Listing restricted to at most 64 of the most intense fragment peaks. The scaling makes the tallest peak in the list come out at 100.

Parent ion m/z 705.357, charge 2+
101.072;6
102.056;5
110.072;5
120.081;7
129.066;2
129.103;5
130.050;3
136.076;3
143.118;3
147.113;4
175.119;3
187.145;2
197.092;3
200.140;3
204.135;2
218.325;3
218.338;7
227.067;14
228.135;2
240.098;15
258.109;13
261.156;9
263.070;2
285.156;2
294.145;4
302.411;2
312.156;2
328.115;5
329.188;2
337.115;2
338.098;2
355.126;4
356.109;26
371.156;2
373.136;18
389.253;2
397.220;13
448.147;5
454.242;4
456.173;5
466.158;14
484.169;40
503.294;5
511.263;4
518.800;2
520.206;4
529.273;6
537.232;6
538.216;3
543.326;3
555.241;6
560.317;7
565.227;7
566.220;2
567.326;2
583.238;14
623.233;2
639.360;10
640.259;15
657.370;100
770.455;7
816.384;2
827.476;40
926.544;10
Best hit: (pyro)-QDEQVGLPGK(gg)GGK (prob. 99%)
Mods: cyclisation to pyroglutamate on the N-terminus and a diglycine remnant of ubiquitin on K10 | Molecular formula: C59H96N18O22 | Share of listed intensity explained: 81% | Source protein: DNA topoisomerase 2-alpha (TOP2A, P11388) | Residues: 1187-1199 | Neutral mass: 1408.699 Da
Ion assignments: 101.072 = immonium Q; 102.056 = immonium E; 129.103 = y1-H2O; 147.113 = y1; 200.140 = internal QV-CO; 204.135 = y2; 227.067 = b2; 228.135 = internal QV; 240.098 = internal EQ-H2O; 258.109 = internal EQ; 261.156 = y3; 285.156 = internal QVG; 328.115 = a3; 329.188 = y6^2; 338.098 = b3-H2O; 355.126 = internal DEQ-H2O; 356.109 = b3; 373.136 = internal DEQ; 397.220 = internal PGK(gg); 454.242 = internal PGK(gg)G; 456.173 = a4; 466.158 = b4-H2O; 484.169 = b4; 503.294 = y4; 511.263 = internal PGK(gg)GG; 555.241 = a5; 560.317 = y5; 565.227 = b5-H2O; 583.238 = b5; 623.233 = b6-NH3; 640.259 = b6; 657.370 = y6; 770.455 = y7; 827.476 = y8; 926.544 = y9

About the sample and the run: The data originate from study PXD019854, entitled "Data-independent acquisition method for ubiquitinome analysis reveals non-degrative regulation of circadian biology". This sample is of Homo sapiens origin. Experimental condition: strain: U2OS; material: cells; treatment: MG132 (proteasome inhibitor); dose: 10 µM; time: 4 h; medium: DMEM with 10% fetal bovine serum; extract: diGly (K-ε-GG) antibody enrichment; fraction: pool P2. Digestion enzyme: trypsin. Measured on Q Exactive (HCD).